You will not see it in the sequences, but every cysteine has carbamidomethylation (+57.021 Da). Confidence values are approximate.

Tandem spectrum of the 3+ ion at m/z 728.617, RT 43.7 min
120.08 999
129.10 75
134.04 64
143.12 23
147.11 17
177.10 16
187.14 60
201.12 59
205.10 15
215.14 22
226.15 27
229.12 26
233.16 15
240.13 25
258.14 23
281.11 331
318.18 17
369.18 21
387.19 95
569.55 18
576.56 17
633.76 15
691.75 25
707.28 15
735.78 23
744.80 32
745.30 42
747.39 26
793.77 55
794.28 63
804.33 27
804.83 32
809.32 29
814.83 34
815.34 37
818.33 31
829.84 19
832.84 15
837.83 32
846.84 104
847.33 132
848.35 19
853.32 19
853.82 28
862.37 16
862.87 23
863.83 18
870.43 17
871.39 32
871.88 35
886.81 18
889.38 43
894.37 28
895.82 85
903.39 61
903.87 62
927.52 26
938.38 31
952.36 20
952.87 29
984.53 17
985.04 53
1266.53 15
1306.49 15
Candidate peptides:
1. KEEPKEES[Phospho]DDDM[Oxidation]GFGLFD: probable
Monoisotopic mass: 2182.8290 Da
Backbone bonds with an ion: 8 of 17
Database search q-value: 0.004
Observed mass: 2182.829 Da
Stretches of unproven order: K1-E2, P4-E7, S8-D11, M12-G13, F14-G15
Ions assigned: y1 (134.04); y2 (281.11); b2 (258.14); b3 (387.19); b7 (870.43); b11^2+ (691.75); b13^2+ (793.77); b15^2+ (895.82); b16^2+ (952.36); b2-H2O (240.13); b3-H2O (369.18); b13-H3PO4^2+ (744.80); b14-H3PO4^2+ (818.33); b15-H3PO4^2+ (846.84); b15-H2O^2+ (886.81); b16-H3PO4^2+ (903.39); parent-CH4SO^3+ (707.28); GF-CO internal (177.10); GF internal (205.10); PK internal (226.15); immonium F (120.08); b13-H3PO4^2+ 13C (745.30); b13^2+ 13C (794.28); b15-H3PO4^2+ 13C (847.33); b16^2+ 13C (952.87)

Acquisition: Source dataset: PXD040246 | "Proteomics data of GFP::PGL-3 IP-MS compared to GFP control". Biological source: Caenorhabditis elegans. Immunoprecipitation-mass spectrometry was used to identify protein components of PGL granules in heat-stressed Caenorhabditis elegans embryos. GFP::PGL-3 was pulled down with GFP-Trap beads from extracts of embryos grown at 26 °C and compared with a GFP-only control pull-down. Enzymatic digestion was performed using trypsin. Spectra were acquired by HCD fragmentation; the instrument was Orbitrap Exploris 480.